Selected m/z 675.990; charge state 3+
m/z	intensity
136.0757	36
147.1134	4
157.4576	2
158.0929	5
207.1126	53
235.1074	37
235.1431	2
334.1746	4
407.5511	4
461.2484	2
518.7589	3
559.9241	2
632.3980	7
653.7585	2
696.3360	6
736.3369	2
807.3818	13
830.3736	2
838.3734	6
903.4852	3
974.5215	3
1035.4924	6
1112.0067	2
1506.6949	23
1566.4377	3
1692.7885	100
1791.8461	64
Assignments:
Y immonium 136.0757
y1 147.1134
a2 207.1126
b2 235.1074
b3 334.1746
y11^2 696.3360
y5 736.3369
y6 807.3818
y13-NH3^2 838.3734
y8 1035.4924
y12 1506.6949
y13 1692.7885
y14 1791.8461
Proposed peptides:
1. AYVWDNNKDLAEW[Dioxidation]LEK | highly likely
Modifications: dioxidation on W13
Explained intensity: 89%
Cleavages seen: 8 of 15
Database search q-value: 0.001
Protein: Acetyl-CoA carboxylase 1 (ACACA, Q13085)
Protein's organism: Homo sapiens
Precursor neutral mass: 2024.948 Da

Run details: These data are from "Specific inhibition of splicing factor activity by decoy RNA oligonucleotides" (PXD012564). The sample material stems from Homo sapiens. Experimental condition: strain: HEK293; material: nuclear extract; extract: biotinylated RNA oligonucleotide pull-down. Cleaved with trypsin. Mass spectrometer: Q Exactive. Fragment peaks have been charge-reduced to 1+ wherever their charge could be determined.